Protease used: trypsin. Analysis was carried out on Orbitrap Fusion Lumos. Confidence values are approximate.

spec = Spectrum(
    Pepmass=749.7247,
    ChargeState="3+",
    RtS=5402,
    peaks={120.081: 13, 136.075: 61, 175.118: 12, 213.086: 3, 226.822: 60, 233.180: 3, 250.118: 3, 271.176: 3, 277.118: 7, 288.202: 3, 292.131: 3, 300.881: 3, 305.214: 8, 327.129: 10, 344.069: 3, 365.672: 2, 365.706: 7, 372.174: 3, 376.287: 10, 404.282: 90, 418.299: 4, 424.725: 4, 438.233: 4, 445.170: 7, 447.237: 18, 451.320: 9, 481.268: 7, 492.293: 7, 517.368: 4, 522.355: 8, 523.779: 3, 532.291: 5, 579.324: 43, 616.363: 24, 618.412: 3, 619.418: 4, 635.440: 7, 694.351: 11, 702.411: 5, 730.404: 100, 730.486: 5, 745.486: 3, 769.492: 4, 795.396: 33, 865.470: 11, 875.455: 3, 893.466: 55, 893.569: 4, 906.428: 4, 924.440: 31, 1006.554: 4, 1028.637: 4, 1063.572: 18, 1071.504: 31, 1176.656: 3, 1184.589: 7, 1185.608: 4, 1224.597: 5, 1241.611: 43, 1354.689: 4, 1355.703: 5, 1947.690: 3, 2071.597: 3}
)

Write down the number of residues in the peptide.
17 amino acid residues.

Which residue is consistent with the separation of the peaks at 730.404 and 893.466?
The gap amounts to 163.062; the matching residue is tyrosine (Y) at residue mass 163.063.

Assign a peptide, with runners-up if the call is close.
(tmtpro)-VPDNYIGLFETDSGFLR
How sure: confident

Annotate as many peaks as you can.
120.081 -> imm(F); 136.075 -> imm(Y); 175.118 -> y1; 213.086 -> internal PD; 271.176 -> y2-NH3; 277.118 -> internal FE; 288.202 -> y2; 292.131 -> internal SGF; 305.214 -> intact tag; 327.129 -> internal PDN; 376.287 -> a1; 404.282 -> b1; 492.293 -> y4; 579.324 -> y5; 616.363 -> b3; 694.351 -> y6; 702.411 -> a4; 730.404 -> b4; 795.396 -> y7; 865.470 -> a5; 875.455 -> b5-H2O; 893.466 -> b5; 906.428 -> y8-H2O; 924.440 -> y8; 1006.554 -> b6; 1063.572 -> b7; 1071.504 -> y9; 1176.656 -> b8; 1184.589 -> y10; 1224.597 -> y11-NH3; 1241.611 -> y11; 1354.689 -> y12; 1355.703 -> y12 M+1

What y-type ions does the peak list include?
y1, y2, y4, y5, y6, y7, y8, y9, y10, y11 and y12.

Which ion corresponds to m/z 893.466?
m/z 893.466 is identified as b5, representing the first 5 residues (VPDNY), charge 1+.